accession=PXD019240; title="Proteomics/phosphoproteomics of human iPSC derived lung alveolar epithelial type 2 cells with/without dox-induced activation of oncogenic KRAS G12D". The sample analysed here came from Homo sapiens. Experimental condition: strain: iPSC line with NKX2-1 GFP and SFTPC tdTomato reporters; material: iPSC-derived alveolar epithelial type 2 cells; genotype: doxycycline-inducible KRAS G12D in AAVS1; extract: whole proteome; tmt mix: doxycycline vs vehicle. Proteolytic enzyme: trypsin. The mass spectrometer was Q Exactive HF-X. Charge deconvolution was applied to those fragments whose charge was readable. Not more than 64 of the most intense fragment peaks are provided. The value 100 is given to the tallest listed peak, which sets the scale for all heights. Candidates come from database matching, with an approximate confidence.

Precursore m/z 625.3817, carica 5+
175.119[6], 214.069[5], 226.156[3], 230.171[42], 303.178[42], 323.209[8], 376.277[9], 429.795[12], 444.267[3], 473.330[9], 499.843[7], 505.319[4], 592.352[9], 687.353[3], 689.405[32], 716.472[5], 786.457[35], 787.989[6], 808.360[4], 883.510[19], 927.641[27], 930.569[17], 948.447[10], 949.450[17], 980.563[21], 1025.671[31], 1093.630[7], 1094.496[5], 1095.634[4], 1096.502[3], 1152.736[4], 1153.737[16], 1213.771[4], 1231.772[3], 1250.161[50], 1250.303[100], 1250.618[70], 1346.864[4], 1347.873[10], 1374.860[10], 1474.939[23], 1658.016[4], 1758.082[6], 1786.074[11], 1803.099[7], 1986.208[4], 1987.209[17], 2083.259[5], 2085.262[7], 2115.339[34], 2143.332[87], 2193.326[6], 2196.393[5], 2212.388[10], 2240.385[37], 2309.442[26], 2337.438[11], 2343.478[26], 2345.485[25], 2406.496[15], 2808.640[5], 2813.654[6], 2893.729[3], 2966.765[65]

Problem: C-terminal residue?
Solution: Lysine, i.e. K.

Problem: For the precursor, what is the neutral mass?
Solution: Mass (neutral) 3121.872 Da, computed as (m/z − 1.00728) × 5.

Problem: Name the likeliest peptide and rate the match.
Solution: [TMT6plex]-K[TMT6plex]EVDSK[TMT6plex]PVSQK[TMT6plex]PPPPSEK[TMT6plex] (high, 99%)

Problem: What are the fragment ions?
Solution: 376.277 (y1); 505.319 (y2); 592.352 (y3); 689.405 (y4); 786.457 (y5); 883.510 (y6); 980.563 (y7); 2193.326 (y14); 716.472 (b2); 930.569 (b4); 1374.860 (b6); 1658.016 (b9); 1786.074 (b10); 2143.332 (b11); 2240.385 (b12); 2337.438 (b13); 1346.864 (a6); 1758.082 (a10); 2115.339 (a11); 2212.388 (a12); 2309.442 (a13); 230.171 (cleaved tag)

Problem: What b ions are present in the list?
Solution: b2, b4, b6, b9, b10, b11, b12 and b13.

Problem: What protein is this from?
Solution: BAG family molecular chaperone regulator 3 (BAG3, O95817), residues 344 to 361.

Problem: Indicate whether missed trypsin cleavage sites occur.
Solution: 1: after K1.